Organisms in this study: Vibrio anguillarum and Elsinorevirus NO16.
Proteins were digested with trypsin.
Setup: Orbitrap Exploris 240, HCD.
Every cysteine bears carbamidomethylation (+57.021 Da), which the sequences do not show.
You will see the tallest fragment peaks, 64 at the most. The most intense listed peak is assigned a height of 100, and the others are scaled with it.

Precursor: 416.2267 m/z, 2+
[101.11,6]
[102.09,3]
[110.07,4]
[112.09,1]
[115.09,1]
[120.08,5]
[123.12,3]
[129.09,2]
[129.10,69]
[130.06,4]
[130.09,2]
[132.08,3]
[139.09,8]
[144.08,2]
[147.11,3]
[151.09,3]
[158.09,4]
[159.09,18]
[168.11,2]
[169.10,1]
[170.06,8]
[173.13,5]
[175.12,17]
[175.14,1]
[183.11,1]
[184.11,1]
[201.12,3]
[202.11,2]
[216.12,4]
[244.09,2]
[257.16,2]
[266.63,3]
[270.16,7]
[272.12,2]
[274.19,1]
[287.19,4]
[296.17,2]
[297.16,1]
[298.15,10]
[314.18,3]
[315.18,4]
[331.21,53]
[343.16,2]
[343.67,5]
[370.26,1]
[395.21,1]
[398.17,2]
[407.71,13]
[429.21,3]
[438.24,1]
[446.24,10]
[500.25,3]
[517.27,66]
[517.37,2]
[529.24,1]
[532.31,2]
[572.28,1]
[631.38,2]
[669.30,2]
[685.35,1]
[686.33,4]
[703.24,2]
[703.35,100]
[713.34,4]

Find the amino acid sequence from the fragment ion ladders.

Precursor m/z = 416.2267, charge = 2+, neutral mass = 830.439 Da.

y series from the C-terminal end, starting value H2O + H+ (19.018):
y1 175.12: +156.10 = R
y2 274.19: +99.07 = V
y3 331.21: +57.02 = G
y4 446.24: +115.03 = D
y5 517.27: +71.03 = A
y6 703.35: +186.08 = W
Subtracting the last y ion from MH+: 128.10 = K

The matched sequence, KWADGVR, has a theoretical mass of 830.440 Da.

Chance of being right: 99%
Ion assignments:
101.11  a1
112.09  R-17 immonium
158.09  y1-17
159.09  W immonium
175.12  y1
244.09  internal-ADG
257.16  y2-17
272.12  internal-DGV
274.19  y2
287.19  a2
298.15  b2-17
314.18  y3-17
331.21  y3
343.16  internal-ADGV
343.67  y6-17(2+)
407.71  parent-17(2+)
429.21  y4-17
446.24  y4
500.25  y5-17
517.27  y5
685.35  y6-18
686.33  y6-17
703.35  y6